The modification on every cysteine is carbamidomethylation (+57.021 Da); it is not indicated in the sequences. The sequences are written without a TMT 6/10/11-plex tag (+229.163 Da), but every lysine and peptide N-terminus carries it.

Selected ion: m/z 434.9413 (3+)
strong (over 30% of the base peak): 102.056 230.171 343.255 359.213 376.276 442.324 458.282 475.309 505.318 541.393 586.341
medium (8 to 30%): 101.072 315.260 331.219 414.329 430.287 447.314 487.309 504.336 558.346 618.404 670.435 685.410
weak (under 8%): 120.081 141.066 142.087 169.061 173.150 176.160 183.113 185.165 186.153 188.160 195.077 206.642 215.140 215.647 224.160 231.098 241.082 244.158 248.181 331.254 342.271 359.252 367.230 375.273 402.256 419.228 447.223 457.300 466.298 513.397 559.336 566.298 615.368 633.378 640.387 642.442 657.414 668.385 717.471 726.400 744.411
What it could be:
1. IVVEEGAK [near certain, 99%]
PTMs: only the fixed ones
Precursor mass error: +4.6 ppm
Bonds covered: 7 of 7
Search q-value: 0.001
Observed mass: 1301.802 Da
Order not shown by the fragments: none
Identified fragments:
* 376.28 = y1+
* 230.17 = intact tag
* 442.32 = b2+
* 343.26 = b1+
* 541.39 = b3+
* 102.06 = imm. E
* 504.34 = y3+
* 315.26 = a1+
* 670.44 = b4+
* 430.29 = y2-NH3+
* 447.31 = y2+
* 487.31 = y3-NH3+
* 414.33 = a2+
* 633.38 = y4+
* 513.40 = a3+
* 615.37 = y4-H2O+
* 642.44 = a4+
* 215.65 = y2-NH3++
* 244.16 = y3-NH3++
* 744.41 = y5-H2O+
* 359.25 = y1-NH3+
* 224.16 = y2++

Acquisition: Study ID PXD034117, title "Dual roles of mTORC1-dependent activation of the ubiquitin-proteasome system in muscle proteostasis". The sample was prepared from Mus musculus. Enzyme used for proteolysis: trypsin. The mass spectrometer was Q Exactive HF.